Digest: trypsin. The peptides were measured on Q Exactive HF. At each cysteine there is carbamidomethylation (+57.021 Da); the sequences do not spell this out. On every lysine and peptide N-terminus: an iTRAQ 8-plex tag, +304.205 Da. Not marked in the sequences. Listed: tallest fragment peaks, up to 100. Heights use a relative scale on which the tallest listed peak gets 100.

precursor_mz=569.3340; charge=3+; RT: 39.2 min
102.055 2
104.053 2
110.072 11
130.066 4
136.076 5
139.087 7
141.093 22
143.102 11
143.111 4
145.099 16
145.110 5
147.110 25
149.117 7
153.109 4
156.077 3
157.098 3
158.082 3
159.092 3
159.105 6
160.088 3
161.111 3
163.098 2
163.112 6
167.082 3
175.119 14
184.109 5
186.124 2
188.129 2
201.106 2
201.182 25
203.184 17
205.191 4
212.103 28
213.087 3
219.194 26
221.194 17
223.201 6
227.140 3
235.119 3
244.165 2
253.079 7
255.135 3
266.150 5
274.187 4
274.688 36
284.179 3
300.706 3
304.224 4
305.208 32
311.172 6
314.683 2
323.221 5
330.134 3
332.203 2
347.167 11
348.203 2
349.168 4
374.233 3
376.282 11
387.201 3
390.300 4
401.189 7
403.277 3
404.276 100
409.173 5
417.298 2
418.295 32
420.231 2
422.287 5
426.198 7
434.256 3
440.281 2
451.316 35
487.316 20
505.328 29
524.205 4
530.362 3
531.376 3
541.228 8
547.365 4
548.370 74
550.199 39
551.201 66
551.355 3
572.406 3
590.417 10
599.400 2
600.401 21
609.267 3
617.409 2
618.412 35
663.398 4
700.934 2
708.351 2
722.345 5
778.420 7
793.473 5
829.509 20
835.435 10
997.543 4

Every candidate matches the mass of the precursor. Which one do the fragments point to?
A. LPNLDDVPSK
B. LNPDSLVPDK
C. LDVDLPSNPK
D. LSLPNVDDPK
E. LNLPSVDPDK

Option D.

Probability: 0.99
Fragment ions:
  451.32 y1
  548.37 y2
  274.69 y2++
  663.40 y3
  332.20 y3++
  778.42 y4
  418.30 b1
  505.33 b2
  618.41 b3
  829.51 b5
  530.36 y2-H2O
  487.32 b2-H2O
  600.40 b3-H2O
  390.30 a1
  590.42 a3
  311.17 internal PNV
  426.20 internal PNVD
  541.23 internal PNVDD